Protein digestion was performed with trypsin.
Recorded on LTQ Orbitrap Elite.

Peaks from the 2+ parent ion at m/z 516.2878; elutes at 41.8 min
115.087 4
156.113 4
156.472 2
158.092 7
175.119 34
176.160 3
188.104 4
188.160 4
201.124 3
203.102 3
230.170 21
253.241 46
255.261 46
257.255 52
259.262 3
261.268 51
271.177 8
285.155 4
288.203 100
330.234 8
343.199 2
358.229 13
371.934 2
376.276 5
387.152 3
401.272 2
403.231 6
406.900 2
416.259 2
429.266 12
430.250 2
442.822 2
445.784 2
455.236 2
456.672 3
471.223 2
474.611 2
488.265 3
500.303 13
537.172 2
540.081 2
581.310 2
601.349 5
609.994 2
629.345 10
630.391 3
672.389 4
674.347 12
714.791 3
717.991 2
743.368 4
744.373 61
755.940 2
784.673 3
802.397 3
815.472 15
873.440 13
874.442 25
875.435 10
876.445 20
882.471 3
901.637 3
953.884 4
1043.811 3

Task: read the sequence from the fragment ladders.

The precursor, m/z 516.2878 with charge state 2+, has neutral mass 1030.561 Da.

The y-ion series, read from the C-terminus, with a start of 19.018 (water plus a proton):
y1 175.119: +156.101 = R
y2 288.203: +113.084 = L/I
y3 403.231: +115.028 = D
y ion 674.347: +271.116 = a gap that fits D + R (order open)
Step from the last y ion to MH+: 357.22 = Q with the terminal +229.16

b ions, from the N-terminus, starting at a proton (1.007):
b1 358.229: +357.222 = Q with the terminal +229.16
b2 429.266: +71.037 = A
b3 500.303: +71.037 = A
b4 629.345: +129.042 = E
b5 744.373: +115.028 = D
MH+ - H2O - last b ion: 269.18 = a gap that fits L/I + R (order open)

The match is (+229.16)-QAAEDLR (calculated mass 1030.561 Da). The masses do not tell L from I, so that choice is not read from the ladders.

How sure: 99%
Peak labels: 288.20 (y2), 744.37 (b5), 175.12 (y1), 230.17 (tag ion), 358.23 (b1), 500.30 (b3), 674.35 (y6), 429.27 (b2), 629.35 (b4), 330.23 (a1), 271.18 (y2-NH3), 158.09 (y1-NH3), 403.23 (y3), 601.35 (a4), 387.15 (AAED internal), 401.27 (a2)